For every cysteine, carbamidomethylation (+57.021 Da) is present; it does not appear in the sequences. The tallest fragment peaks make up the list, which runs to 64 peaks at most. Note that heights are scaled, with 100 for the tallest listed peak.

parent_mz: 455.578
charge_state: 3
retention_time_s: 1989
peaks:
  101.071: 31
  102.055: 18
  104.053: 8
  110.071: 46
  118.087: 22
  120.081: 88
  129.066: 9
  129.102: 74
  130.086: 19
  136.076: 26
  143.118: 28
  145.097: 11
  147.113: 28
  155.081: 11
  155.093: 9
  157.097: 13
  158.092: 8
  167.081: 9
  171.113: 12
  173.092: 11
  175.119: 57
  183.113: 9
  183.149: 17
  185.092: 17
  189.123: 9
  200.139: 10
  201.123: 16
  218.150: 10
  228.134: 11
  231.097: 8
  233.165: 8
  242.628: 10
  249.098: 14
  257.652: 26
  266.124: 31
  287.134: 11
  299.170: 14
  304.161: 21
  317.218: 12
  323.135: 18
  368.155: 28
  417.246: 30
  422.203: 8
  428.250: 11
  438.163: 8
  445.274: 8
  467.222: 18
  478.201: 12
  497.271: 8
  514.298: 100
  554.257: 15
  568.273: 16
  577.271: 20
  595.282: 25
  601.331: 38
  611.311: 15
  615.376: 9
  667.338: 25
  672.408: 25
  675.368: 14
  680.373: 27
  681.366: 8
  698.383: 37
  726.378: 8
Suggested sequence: VN(-nh3)NKDLPSPIER, 35% or VNN(-nh3)KDLPSPIER, 35%
Peak identities (top candidate): 102.055 Imm-E | 158.092 y1-NH3 | 175.119 y1 | 257.652 y4 2+ | 287.134 y2-NH3 | 304.161 y2 | 417.246 y3 | 422.203 b4-NH3 | 497.271 y4-NH3 | 514.298 y4 | 554.257 b5 | 601.331 y5 | 667.338 b6 | 680.373 y6-H2O | 698.383 y6

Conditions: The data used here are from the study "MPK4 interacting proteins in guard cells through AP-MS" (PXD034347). Sample source (organism): Arabidopsis thaliana. Conditions of this sample: treatment: bait: anti-FLAG immunoprecipitation; extract: anti-FLAG immunoprecipitate. Digestion of the proteins employed trypsin. Acquired on Q Exactive with HCD.